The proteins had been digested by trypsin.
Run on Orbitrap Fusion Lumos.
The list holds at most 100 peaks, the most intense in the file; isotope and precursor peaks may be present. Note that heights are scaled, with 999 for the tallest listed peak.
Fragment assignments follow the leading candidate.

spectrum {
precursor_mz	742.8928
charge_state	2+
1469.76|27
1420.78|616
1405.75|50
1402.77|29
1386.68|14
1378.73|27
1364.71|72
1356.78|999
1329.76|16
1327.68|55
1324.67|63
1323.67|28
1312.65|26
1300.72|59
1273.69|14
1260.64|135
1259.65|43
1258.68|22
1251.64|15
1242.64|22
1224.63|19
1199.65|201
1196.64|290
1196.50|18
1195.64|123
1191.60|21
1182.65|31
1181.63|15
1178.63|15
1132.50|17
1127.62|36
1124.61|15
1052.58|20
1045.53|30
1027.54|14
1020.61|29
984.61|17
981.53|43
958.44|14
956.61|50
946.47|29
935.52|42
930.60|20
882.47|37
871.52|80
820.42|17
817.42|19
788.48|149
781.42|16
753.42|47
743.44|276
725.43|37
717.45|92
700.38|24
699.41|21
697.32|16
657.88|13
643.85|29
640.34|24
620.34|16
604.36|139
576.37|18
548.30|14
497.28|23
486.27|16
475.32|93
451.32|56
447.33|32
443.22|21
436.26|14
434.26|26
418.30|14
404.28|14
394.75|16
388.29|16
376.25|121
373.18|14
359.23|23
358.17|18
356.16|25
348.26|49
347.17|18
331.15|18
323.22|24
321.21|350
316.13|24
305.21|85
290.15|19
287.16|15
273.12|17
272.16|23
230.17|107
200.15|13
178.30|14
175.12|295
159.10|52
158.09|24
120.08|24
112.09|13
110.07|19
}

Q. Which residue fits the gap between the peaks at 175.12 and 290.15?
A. Between the peaks lies a gap of 115.03, matching aspartate (D), for which the residue mass is 115.03.

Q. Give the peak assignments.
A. 112.09 (imm R-NH3); 158.09 (y1-NH3); 175.12 (y1); 273.12 (y2-NH3); 290.15 (y2); 305.21 (tag ion); 348.26 (a1); 373.18 (y3-CH4SO); 376.25 (b1); 447.33 (a2); 475.32 (b2); 486.27 (y4-CH4SO); 576.37 (a3); 604.36 (b3); 717.45 (b4); 788.48 (b5); 817.42 (y7-CH4SO); 871.52 (b6-CH4SO); 935.52 (b6); 946.47 (y8-CH4SO); 984.61 (b7-CH4SO); 1045.53 (y9-CH4SO); 1195.64 (b8)

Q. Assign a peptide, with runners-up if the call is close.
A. (+304.21)-AVELAM(+15.99)IM(+15.99)DR
P(correct): 99%

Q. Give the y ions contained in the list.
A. y1 and y2.

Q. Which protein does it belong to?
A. Cytoplasmic polyadenylation element-binding protein 2 (Cpeb2, Q812E0), residues 385 to 394; number of other genes with the same peptide: 2.

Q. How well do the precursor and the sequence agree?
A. Calculated m/z: 742.8922; error: +0.8 ppm.

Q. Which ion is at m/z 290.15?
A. The peak at m/z 290.15 is the ion y2, which here means the last 2 residues (DR), charge 1+.